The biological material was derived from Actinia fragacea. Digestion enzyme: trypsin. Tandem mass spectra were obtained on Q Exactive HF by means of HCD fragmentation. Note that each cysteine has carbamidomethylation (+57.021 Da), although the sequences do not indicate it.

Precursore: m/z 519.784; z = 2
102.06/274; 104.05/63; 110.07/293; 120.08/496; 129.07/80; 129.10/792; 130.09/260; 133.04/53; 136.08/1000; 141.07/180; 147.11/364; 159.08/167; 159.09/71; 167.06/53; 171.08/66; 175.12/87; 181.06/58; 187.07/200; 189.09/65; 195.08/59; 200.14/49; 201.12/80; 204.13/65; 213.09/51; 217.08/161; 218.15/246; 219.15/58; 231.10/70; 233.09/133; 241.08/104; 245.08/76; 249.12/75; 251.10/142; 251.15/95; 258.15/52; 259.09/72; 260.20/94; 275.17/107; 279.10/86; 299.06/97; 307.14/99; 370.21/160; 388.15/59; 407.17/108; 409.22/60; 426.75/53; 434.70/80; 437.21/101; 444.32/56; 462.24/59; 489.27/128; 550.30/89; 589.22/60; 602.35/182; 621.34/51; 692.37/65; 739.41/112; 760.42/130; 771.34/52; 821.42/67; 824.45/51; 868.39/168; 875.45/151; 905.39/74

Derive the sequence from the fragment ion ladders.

The neutral mass of the precursor (m/z 519.784, 2+) is 1037.553 Da.

y-ion series, C-terminus onward, starting at 19.018 (water plus a proton):
y1 147.11: +128.09 = K
y2 218.15: +71.04 = A
y 489.27: +271.12 = tentatively D + R, order unknown
y 602.35: +113.08 = L/I
y 739.41: +137.06 = H
From the last y ion to the whole peptide (MH+): 299.15 = tentatively L/I + W, order unknown

The b ladder begins at 1.007 (a proton) and is read from the N-terminus:
b 187.07: +186.06 = tentatively W, or A + D, or E + G, order unknown
b 437.21: +250.14 = tentatively H + L/I, order unknown
b 550.30: +113.09 = L/I
b 621.34: +71.04 = A
b 692.37: +71.03 = A
b 821.42: +129.05 = E
Last b -> MH+ - H2O (whole peptide): 199.13 = tentatively A + K, order unknown

The complement of y 739.41 lies 113.09 from b 187.07: L/I

These singly charged ions give only part of the sequence: <gap 186.06>LHLAAEAK. Read L as L or I.

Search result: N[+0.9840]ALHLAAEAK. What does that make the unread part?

N[+0.9840]A accounts for the 186.06 gap (calc. 186.064).
Calculated mass 1037.551 Da; observed 1037.553 Da.

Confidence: 98%
Ions assigned: 102.06 -> immonium E; 110.07 -> immonium H; 129.10 -> y1-H2O; 130.09 -> y1-NH3; 147.11 -> y1; 159.08 -> a2; 187.07 -> b2; 200.14 -> y2-H2O; 201.12 -> y2-NH3; 218.15 -> y2; 370.21 -> y7++; 409.22 -> a4; 426.75 -> y8++; 437.21 -> b4; 489.27 -> y5; 550.30 -> b5; 602.35 -> y6; 621.34 -> b6; 692.37 -> b7; 739.41 -> y7; 821.42 -> b8